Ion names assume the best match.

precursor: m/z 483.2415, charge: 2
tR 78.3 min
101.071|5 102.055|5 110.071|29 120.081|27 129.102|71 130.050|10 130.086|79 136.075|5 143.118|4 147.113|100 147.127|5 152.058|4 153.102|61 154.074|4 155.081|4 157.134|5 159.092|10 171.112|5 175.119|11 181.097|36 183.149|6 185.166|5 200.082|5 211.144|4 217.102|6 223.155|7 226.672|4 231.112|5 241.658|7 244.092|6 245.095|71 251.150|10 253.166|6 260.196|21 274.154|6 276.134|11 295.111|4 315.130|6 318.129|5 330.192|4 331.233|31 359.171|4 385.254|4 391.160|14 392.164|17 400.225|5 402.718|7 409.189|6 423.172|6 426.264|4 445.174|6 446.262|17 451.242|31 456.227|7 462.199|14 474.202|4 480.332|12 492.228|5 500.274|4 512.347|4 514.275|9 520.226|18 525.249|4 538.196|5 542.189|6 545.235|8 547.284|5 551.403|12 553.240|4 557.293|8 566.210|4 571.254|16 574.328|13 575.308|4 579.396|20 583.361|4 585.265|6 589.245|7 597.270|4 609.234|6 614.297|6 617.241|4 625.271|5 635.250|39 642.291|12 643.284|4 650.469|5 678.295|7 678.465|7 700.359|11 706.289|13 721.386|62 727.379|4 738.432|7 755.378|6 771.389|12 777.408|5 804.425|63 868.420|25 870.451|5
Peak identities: 147.113 y1 | 260.196 y2 | 331.233 y3 | 446.262 y4 | 574.328 y5 | 721.386 y6 | 868.420 y7 | 245.095 b2 | 392.164 b3 | 520.226 b4 | 635.250 b5 | 706.289 b6 | 129.102 y1-H2O | 130.086 y1-NH3 | 557.293 y5-NH3 | 804.425 y7-CH4SO | 181.097 b2-CH4SO | 456.227 b4-CH4SO | 571.254 b5-CH4SO | 617.241 b5-H2O | 642.291 b6-CH4SO | 217.102 a2 | 492.228 a4 | 678.295 a6 | 451.242 p-CH4SO²⁺ | 244.092 internal-QD | 276.134 internal-FQ | 295.111 internal-M[+15.9949]F | 315.130 internal-QDA | 391.160 internal-FQD | 423.172 internal-M[+15.9949]FQ | 462.199 internal-FQDA | 538.196 internal-M[+15.9949]FQD | 101.071 imm(Q) | 120.081 imm(F)
Matches:
1) PM[+15.9949]FQDALK [99%]
Molecular formula: C43H68N10O13S; Calculated mass: 964.4688 Da; Precursor error: -0.4 ppm; Matched intensity: 65%; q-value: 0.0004; From protein: Small ribosomal subunit protein uS2 (rpsB, Q1LNF8); Location: 47-54

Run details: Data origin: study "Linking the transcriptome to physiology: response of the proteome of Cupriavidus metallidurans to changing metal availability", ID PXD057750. The sample was obtained from Cupriavidus metallidurans CH34. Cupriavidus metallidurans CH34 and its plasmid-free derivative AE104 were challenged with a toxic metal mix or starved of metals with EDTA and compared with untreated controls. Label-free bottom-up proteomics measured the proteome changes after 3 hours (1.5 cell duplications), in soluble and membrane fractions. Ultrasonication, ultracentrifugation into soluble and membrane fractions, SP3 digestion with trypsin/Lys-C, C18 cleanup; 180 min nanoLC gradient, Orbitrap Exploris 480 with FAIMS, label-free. Sample details: medium: Tris-buffered mineral salt medium with sodium gluconate. The digesting enzyme was trypsin. MS/MS on Orbitrap Exploris 480, fragmentation by HCD.